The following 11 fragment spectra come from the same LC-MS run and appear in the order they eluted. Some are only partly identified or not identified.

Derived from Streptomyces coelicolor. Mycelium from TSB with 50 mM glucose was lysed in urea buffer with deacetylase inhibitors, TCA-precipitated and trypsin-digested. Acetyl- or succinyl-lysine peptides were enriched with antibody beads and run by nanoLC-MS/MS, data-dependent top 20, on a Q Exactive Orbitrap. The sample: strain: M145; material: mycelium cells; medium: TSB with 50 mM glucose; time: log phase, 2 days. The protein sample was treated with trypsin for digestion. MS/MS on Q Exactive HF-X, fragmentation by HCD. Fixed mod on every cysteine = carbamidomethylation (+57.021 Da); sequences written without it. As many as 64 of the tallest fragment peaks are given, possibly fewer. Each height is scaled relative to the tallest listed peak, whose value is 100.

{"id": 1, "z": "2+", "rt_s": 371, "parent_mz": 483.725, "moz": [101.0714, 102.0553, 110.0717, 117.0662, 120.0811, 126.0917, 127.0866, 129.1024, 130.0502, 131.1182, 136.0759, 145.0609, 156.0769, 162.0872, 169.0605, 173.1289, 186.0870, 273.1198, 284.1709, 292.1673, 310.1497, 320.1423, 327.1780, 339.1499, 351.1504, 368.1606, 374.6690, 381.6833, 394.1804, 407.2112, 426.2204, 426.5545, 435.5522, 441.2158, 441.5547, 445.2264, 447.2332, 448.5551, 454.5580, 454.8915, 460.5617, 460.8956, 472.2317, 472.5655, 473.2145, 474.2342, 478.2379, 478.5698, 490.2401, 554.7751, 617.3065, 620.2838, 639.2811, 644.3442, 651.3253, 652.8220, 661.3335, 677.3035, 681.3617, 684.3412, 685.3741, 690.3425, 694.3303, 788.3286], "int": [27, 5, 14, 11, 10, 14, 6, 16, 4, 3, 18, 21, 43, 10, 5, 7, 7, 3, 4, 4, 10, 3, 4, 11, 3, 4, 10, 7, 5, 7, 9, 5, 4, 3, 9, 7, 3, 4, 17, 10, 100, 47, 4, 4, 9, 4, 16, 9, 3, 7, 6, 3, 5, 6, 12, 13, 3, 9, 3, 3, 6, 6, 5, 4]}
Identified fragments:
156.08,y1 +H
327.18,y2 +K(carb)
490.24,y3 +Y
694.33,y5 +GF
145.06,b2 +SG
273.12,b3 +Q
310.15,y2-NH3
472.23,y3-H2O
473.21,y3-NH3
620.28,y4-NH3
677.30,y5-NH3
117.07,a2
368.16,int GFY
101.07,imm(Q)
110.07,imm(H)
120.08,imm(F)
136.08,imm(Y)
Peptide candidates:
1. SGQGFYK(carb)H - high, 90%
Cleavages seen: 5 of 7

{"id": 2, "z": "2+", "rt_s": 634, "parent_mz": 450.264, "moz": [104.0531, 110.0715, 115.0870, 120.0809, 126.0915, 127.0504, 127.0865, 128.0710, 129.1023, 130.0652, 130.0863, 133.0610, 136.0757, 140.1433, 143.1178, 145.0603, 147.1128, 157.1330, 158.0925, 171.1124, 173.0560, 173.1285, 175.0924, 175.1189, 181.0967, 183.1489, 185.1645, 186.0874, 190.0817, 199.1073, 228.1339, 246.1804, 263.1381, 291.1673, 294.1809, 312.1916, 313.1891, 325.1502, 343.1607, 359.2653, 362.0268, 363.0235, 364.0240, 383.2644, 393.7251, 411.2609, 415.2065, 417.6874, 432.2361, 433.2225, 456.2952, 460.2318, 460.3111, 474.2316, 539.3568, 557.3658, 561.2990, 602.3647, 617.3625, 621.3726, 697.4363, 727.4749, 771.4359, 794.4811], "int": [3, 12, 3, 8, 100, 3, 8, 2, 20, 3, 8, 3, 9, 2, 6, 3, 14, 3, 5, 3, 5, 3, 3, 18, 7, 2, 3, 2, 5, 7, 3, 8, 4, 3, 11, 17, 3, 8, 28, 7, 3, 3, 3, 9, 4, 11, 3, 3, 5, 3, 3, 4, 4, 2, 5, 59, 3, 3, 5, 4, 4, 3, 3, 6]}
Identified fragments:
147.11,y1 +K
246.18,y2 +V
359.27,y3 +L
460.31,y4 +T
557.37,y5 +P
727.47,y6 +K(ac)
173.06,b2 +DG
343.16,b3 +K(ac)
129.10,y1-H2O
130.09,y1-NH3
539.36,y5-H2O
325.15,b3-H2O
145.06,a2
294.18,int PTL-H2O
312.19,int PTL
411.26,int PTLV
126.09,imm(K(ac)-NH3)
143.12,imm(K(ac))
Peptide candidates:
1. DGK(ac)PTLVK - very high, 99%
Cleavages seen: 6 of 7

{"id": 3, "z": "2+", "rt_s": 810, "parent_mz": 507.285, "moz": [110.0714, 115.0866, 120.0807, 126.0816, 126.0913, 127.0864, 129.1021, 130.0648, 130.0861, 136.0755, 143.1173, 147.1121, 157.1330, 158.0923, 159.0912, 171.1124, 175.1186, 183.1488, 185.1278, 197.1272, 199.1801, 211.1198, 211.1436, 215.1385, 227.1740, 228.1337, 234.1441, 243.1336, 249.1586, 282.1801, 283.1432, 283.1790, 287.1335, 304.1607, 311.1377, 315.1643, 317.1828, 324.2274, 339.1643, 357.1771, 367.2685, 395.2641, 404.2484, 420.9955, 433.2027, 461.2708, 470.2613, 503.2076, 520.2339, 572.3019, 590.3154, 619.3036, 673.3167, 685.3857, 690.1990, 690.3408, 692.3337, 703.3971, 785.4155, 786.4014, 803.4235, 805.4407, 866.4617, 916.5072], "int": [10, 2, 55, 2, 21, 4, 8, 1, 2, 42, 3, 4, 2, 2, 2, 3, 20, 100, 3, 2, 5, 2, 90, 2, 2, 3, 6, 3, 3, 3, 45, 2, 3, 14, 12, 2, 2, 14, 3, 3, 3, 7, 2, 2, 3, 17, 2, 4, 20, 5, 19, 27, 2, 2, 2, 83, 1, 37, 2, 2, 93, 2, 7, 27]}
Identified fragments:
175.12,y1 +R
304.16,y2 +E
433.20,y3 +E
520.23,y4 +S
619.30,y5 +V
690.34,y6 +A
803.42,y7 +I
916.51,y8 +L
211.14,b2 +PL
324.23,b3 +I
395.26,b4 +A
158.09,y1-NH3
287.13,y2-NH3
503.21,y4-NH3
673.32,y6-NH3
785.42,y7-H2O
786.40,y7-NH3
183.15,a2
367.27,a4
143.12,int AV-CO
157.13,int IA-CO
171.11,int AV
185.13,int IA
199.18,int LI-CO
227.17,int LI
Peptide candidates:
1. PLIAVSEER - very high, 99%
Cleavages seen: 8 of 8

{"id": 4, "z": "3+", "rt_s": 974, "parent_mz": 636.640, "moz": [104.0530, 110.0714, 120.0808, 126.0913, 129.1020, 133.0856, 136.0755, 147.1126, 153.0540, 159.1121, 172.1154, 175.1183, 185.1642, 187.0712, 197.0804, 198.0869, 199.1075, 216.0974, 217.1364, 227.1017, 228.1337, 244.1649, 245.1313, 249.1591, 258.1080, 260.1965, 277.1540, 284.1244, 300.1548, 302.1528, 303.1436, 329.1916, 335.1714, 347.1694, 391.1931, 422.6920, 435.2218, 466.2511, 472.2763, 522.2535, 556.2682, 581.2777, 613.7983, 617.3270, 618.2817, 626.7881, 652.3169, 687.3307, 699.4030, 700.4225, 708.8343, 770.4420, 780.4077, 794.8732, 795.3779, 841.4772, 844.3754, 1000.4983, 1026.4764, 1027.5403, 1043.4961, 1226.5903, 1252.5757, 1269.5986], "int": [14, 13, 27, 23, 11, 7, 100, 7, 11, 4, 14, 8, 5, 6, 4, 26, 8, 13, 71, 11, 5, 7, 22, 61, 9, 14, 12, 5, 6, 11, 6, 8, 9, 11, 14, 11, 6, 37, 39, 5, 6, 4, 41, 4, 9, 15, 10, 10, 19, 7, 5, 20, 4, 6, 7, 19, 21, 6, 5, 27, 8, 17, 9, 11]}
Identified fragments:
175.12,y1 +R
329.19,y3 +GP
466.25,y4 +H
581.28,y5 +D
652.32,y6 +A
780.41,y7 +K
1000.50,y9 +GY
1226.59,y11 +PE
613.80,y11++
687.33,y12++ +F
794.87,y15++ +GSA
556.27,y10-H2O++
302.15,b2-H2O
129.10,a1
198.09,int GSA-H2O
216.10,int GSA
284.12,int PEG
110.07,imm(H)
120.08,imm(F)
136.08,imm(Y)
795.38,y15++ iso1
Peptide candidates:
1. (carb)-LYGSAFPEGYKADHGPR - very low, 25%

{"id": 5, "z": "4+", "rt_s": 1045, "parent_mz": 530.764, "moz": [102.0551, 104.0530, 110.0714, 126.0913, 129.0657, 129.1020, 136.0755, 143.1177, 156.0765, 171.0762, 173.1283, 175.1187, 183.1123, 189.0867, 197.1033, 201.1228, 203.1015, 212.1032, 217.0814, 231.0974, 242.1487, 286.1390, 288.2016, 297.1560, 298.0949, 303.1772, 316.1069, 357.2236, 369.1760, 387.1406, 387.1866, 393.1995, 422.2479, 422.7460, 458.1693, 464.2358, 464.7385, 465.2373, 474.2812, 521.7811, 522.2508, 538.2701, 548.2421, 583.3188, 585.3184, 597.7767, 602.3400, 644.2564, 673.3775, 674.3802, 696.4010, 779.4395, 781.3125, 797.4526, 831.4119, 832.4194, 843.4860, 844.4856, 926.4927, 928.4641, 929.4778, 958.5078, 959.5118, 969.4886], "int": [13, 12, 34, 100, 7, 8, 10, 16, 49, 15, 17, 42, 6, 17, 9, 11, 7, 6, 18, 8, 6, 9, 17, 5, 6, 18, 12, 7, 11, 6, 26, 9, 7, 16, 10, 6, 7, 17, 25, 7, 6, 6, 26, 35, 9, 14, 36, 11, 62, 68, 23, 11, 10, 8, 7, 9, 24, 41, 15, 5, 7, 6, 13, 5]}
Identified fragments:
156.08,y1 +H
316.11,y2 +C
387.14,y3 +A
644.26,y5 +WA
781.31,y6 +H
548.24,y9++ +GSK(ac)
597.78,y10++ +V
201.12,b2 +TV
357.22,b3 +R
583.32,b5 +PE
696.40,b6 +L
797.45,b7 +T
926.49,b8 +E
298.09,y2-H2O
183.11,b2-H2O
779.44,b7-H2O
173.13,a2
286.14,int EVG
387.19,int TEVG
102.06,imm(E)
110.07,imm(H)
126.09,imm(K(ac)-NH3)
143.12,imm(K(ac))
Peptide candidates:
1. TVRPELTEVGSK(ac)HWAACH - very high, 99%
Cleavages seen: 12 of 17

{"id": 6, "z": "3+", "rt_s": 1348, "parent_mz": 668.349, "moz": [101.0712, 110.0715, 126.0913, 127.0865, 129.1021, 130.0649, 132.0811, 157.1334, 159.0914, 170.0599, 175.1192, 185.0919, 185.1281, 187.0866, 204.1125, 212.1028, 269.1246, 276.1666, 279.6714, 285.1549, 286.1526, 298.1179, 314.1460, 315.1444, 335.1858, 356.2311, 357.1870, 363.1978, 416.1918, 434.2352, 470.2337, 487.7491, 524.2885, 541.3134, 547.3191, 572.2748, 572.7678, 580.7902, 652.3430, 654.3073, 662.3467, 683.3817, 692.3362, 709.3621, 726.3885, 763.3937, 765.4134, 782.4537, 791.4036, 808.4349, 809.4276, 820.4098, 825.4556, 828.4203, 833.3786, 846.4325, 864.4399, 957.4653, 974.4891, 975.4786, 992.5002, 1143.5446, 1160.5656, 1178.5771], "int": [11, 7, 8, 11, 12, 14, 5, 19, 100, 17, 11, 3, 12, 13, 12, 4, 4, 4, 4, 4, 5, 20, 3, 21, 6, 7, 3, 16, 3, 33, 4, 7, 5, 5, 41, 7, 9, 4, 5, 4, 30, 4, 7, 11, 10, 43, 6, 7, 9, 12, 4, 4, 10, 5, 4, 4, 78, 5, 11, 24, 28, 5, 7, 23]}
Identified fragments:
175.12,y1 +R
276.17,y2 +T
363.20,y3 +S
434.24,y4 +A
547.32,y5 +I
662.35,y6 +D
763.39,y7 +T
864.44,y8 +T
992.50,y9 +Q
1178.58,y10 +W
185.13,b2 +LA
356.23,b3 +K(carb)
541.31,b5 +NA
335.19,b6++ +Q
726.39,b7 +G
825.46,b8 +V
846.43,y8-H2O
974.49,y9-H2O
975.48,y9-NH3
487.75,y9-H2O++
1160.57,y10-H2O
580.79,y10-H2O++
652.34,b6-NH3
709.36,b7-NH3
808.43,b8-NH3
157.13,a2
285.15,int QGV
286.15,int K(carb)N
314.15,int NAQ
315.14,int WQ
357.19,int AK(carb)N
416.19,int WQT
101.07,imm(Q)
159.09,imm(W)
Peptide candidates:
1. LAK(carb)NAQGVWQTTDIASTR - high, 90%
Cleavages seen: 15 of 17

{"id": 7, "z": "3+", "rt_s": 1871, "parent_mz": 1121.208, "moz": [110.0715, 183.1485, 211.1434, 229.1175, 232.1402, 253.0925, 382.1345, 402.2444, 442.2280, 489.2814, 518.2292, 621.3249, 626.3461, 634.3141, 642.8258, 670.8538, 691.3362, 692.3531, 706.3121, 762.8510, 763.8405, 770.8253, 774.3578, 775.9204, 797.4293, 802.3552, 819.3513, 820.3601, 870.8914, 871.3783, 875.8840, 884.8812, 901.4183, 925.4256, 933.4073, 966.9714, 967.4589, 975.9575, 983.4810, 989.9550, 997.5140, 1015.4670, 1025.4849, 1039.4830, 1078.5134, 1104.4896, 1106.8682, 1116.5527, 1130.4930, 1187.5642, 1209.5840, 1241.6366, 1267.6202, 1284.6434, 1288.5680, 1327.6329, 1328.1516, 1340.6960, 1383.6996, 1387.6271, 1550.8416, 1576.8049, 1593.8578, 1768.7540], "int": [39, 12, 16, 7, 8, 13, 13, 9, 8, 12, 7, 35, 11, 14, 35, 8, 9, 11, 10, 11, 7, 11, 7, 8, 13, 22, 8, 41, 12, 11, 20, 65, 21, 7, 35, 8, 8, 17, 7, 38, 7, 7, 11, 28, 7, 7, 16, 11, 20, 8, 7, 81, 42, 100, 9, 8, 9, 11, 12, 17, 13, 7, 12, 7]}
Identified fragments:
232.14,y2 +GR
402.24,y4 +GL
489.28,y5 +S
797.43,y7 +K(carb)H
1284.64,y12
642.83,y12++
1383.70,y13 +V
692.35,y13++
1593.86,y15 +PI
1116.55,y21++
229.12,b2 +ID
518.23,b5 +TGM
802.36,b7 +FH
901.42,b8 +V
1015.47,b9 +N
1130.49,b10 +D
1288.57,b12 +GT
1387.63,b13 +V
762.85,b14++ +H
820.36,b15++ +D
1768.75,b16 +E
884.88,b16++
933.41,b17++ +P
989.96,b18++ +I
1039.48,b19++ +V
1267.62,y12-NH3
634.31,y12-NH3++
1576.80,y15-NH3
875.88,b16-H2O++
774.36,a7
183.15,int PI-CO
211.14,int PI
253.09,int HD
382.13,int HDE
110.07,imm(H)
Peptide candidates:
1. IDTGMFHVNDGTVHDEPIVPFGGEK(carb)HSGLGR - low, 55%

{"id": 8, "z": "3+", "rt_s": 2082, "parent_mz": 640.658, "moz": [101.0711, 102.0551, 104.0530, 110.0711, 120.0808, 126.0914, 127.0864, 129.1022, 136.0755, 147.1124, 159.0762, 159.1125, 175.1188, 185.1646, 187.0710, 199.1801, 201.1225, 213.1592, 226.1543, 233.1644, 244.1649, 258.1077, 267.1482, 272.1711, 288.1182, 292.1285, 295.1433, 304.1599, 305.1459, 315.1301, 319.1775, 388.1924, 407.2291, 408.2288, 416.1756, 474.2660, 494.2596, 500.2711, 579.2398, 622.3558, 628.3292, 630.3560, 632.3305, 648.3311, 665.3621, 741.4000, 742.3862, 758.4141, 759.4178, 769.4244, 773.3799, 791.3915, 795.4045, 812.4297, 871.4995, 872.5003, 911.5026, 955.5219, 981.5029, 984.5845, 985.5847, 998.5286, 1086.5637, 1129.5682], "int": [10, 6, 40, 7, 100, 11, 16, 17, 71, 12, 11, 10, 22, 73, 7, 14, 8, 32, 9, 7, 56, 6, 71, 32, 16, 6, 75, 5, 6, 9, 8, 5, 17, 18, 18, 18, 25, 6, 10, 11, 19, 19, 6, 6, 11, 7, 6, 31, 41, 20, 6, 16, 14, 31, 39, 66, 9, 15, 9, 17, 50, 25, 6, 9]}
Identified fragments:
147.11,y1 +K
244.16,y2 +P
407.23,y3 +Y
494.26,y4 +S
665.36,y5 +K(carb)
812.43,y6 +F
911.50,y7 +V
998.53,y8 +S
1129.57,y9 +M
213.16,b2 +IV
500.27,b5 +TGE
628.33,b6 +Q
791.39,b7 +Y
129.10,y1-H2O
226.15,y2-H2O
648.33,y5-NH3
795.40,y6-NH3
981.50,y8-NH3
773.38,b7-H2O
185.16,a2
159.08,int TG
187.07,int GE
201.12,int VT
258.11,int EQ
288.12,int TGE
292.13,int QY
315.13,int GEQ
319.18,int FK(carb)
416.18,int TGEQ
101.07,imm(Q)
102.06,imm(E)
104.05,imm(M)
120.08,imm(F)
136.08,imm(Y)
Peptide candidates:
1. IVTGEQYMSVFK(carb)SYPK - high, 90%
Cleavages seen: 12 of 15

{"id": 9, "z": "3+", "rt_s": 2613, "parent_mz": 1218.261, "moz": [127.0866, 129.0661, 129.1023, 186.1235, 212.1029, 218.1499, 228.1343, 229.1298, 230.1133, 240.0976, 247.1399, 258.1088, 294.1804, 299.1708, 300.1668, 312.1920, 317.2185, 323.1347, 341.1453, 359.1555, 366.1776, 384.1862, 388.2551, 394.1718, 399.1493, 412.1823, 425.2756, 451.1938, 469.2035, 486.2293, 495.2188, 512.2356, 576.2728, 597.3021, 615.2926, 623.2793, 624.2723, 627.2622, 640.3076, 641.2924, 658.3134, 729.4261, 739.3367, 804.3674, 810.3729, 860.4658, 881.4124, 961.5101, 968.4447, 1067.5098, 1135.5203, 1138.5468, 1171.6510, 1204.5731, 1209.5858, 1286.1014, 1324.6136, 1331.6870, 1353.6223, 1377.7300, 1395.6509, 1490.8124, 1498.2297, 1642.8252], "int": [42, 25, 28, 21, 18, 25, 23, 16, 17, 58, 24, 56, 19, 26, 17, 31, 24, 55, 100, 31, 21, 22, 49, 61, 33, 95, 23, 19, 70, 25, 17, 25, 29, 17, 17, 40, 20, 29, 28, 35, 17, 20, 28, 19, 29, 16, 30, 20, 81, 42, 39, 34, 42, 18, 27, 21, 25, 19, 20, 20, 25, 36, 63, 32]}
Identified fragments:
218.15,y2 +AK
317.22,y3 +V
388.26,y4 +A
729.43,y7 +NNI
860.47,y8 +M
961.51,y9 +T
1171.65,y11 +PL
1331.69,y12 +C
1642.83,y15 +PDV
1204.57,y21++
1286.10,y22++ +Y
1498.23,y26++
258.11,b2 +EQ
359.16,b3 +T
129.10,y1-H2O
240.10,b2-H2O
341.15,b3-H2O
412.18,b4-H2O
469.20,b5-H2O
230.11,a2
294.18,int PTL-H2O
299.17,int AGK(ac)
312.19,int PTL
425.28,int PTLI
Peptide candidates:
1. EQTAGK(ac)PTLIYFGYTHCPDVCPLTMNNIAVAK with an M+1 precursor - high, 90%
Cleavages seen: 14 of 31

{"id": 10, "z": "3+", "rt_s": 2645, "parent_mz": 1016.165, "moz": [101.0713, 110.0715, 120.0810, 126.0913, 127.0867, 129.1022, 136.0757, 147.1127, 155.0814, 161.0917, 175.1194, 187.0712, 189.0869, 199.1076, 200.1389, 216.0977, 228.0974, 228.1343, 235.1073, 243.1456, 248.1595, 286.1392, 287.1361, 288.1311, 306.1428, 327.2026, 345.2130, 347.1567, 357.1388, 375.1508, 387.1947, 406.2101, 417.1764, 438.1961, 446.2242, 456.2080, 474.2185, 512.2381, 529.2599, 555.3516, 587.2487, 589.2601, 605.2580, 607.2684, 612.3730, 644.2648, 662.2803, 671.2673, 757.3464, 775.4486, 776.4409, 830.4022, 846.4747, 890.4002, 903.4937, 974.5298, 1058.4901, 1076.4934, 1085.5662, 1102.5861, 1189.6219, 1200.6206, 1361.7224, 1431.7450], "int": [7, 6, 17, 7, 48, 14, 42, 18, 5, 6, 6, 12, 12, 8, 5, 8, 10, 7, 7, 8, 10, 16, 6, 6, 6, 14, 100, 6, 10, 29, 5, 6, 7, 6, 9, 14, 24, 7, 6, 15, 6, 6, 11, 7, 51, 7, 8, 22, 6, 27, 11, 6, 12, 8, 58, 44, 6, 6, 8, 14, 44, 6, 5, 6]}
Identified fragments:
147.11,y1 +K
248.16,y2 +T
345.21,y3 +P
555.35,y5 +PL
612.37,y6 +G
846.47,y8 +AY
903.49,y9 +G
974.53,y10 +A
1102.59,y11 +Q
1189.62,y12 +S
189.09,b2 +ST
375.15,b4 +GE
474.22,b5 +V
605.26,b6 +M
662.28,b7 +G
890.40,b9 +ID
1076.49,b11 +SV
129.10,y1-H2O
327.20,y3-H2O
1085.57,y11-NH3
228.10,b3-H2O
357.14,b4-H2O
456.21,b5-H2O
587.25,b6-H2O
644.26,b7-H2O
1058.49,b11-H2O
161.09,a2
347.16,a4
446.22,a5
127.09,int GP-CO
155.08,int GP
187.07,int GE
199.11,int PT
216.10,int SQ
235.11,int AY
286.14,int GEV
287.14,int SQA
306.14,int FGT
101.07,imm(Q)
120.08,imm(F)
126.09,imm(K(ac)-NH3)
136.08,imm(Y)
Peptide candidates:
1. STGEVMGIDSVFGTAYAK(ac)SQAGAYGPLPTK with an M+1 precursor - very high, 99%
Cleavages seen: 17 of 29

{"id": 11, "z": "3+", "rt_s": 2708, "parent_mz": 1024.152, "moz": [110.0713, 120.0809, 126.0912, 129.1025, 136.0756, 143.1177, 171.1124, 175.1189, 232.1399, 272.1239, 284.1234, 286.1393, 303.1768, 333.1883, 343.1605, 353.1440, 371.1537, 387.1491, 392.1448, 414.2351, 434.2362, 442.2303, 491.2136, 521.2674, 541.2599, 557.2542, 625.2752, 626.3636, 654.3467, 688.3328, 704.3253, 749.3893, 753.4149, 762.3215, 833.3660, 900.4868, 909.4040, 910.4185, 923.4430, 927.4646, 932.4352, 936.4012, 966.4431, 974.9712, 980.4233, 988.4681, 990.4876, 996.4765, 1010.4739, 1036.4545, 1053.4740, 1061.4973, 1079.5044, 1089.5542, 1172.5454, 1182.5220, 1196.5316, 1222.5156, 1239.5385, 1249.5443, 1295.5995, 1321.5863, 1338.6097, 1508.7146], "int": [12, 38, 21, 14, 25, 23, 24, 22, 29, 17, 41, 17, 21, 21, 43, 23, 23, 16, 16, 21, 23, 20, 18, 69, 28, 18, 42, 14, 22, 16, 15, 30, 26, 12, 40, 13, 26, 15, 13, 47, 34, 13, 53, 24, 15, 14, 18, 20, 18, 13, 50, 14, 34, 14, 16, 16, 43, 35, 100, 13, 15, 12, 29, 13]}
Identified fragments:
175.12,y1 +R
232.14,y2 +G
333.19,y3 +T
434.24,y4 +T
521.27,y5 +S
749.39,y7 +GK(carb)
966.44,y9 +GC
1053.47,y10 +S
1182.52,y11 +E
1239.54,y12 +G
1338.61,y13 +V
1508.71,y15 +GL
996.48,y20++
171.11,b2 +AV
286.14,b3 +D
343.16,b4 +G
442.23,b5 +V
557.25,b6 +D
704.33,b7 +F
833.37,b8 +E
932.44,b9 +V
1079.50,b10 +F
1036.45,y10-NH3
1222.52,y12-NH3
1321.59,y13-NH3
1061.50,b10-H2O
143.12,a2
414.24,a5
272.12,int VDG
284.12,int PGE
371.15,int PGES
387.15,int DGVD
392.14,int DFE
491.21,int VDFE
541.26,int PGESLG
120.08,imm(F)
Peptide candidates:
1. AVDGVDFEVFPGESLGLVGESGCGK(carb)STTGR - high, 90%
Cleavages seen: 21 of 29